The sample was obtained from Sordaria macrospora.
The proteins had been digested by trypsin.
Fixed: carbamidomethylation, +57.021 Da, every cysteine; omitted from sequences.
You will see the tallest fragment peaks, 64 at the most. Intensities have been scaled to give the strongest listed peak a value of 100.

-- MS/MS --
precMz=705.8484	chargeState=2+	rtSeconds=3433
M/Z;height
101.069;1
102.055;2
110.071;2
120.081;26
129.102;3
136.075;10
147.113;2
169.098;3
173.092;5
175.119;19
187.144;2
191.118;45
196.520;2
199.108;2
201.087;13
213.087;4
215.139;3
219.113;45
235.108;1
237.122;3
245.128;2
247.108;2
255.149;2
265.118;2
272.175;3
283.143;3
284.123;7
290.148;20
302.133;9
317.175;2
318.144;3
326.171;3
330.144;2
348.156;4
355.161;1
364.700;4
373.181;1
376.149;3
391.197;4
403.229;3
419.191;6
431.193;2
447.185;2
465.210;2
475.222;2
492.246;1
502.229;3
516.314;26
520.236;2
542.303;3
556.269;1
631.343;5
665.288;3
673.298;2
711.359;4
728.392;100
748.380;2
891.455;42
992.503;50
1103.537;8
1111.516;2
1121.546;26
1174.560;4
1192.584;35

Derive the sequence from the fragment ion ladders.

The neutral mass of the precursor (m/z 705.8484, 2+) is 1409.682 Da.

Reading from the C-terminal end, the y series starts at water plus a proton (19.018):
y1 175.119: +156.101 = R
y3 403.229: +228.110 = a gap that could be D + L/I, or E + V, or M + P
y4 516.314: +113.085 = L/I
y5 631.343: +115.029 = D
y6 728.392: +97.049 = P
y7 891.455: +163.063 = Y
y8 992.503: +101.048 = T
y10 1192.584: +200.081 = a gap that could be A + E
Gap from the last y ion to MH+: 218.11 = a gap that could be A + F

b ions read from the N-terminal end; the starting point is a proton (1.007):
b2 219.113: +218.106 = a gap that could be A + F
b3 290.148: +71.035 = A
b4 419.191: +129.043 = E
b5 520.236: +101.045 = T
b(n) 1121.546: +601.310 = a gap, not read here
Remaining mass between the last b ion and MH+ - H2O: 271.13 = a gap that could be D + R

The complement of y 403.229 lies 113.08 from b 1121.546: L/I
The complement of y 175.119 lies 115.03 from b 1121.546: D

Together the steps give (218.106 Da)AETYPDLLDR, with each open stretch written as its mass. Read L as L or I.

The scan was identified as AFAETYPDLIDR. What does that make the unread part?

218.106 Da is AF, whose residues add up to 218.106.
Calculated mass 1409.683 Da; observed 1409.682 Da.

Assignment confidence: confident, 99%
What each peak is: imm E (102.055), imm F (120.081), imm Y (136.075), AE-CO internal (173.092), y1 (175.119), a2 (191.118), AE internal (201.087), PD internal (213.087), b2 (219.113), TY-CO internal (237.122), TY-H2O internal (247.108), TY internal (265.118), AET-H2O internal (284.123), b3 (290.148), AET internal (302.133), PDL internal (326.171), FAE-H2O internal (330.144), FAE internal (348.156), y6 2+ (364.700), YPD internal (376.149), a4 (391.197), y3 (403.229), b4 (419.191), a5 (492.246), b5-H2O (502.229), y4 (516.314), b5 (520.236), y5 (631.343), b6-H2O (665.288), y6-NH3 (711.359), y6 (728.392), y7 (891.455), y8 (992.503), b10-H2O (1103.537), b10 (1121.546), y10 (1192.584)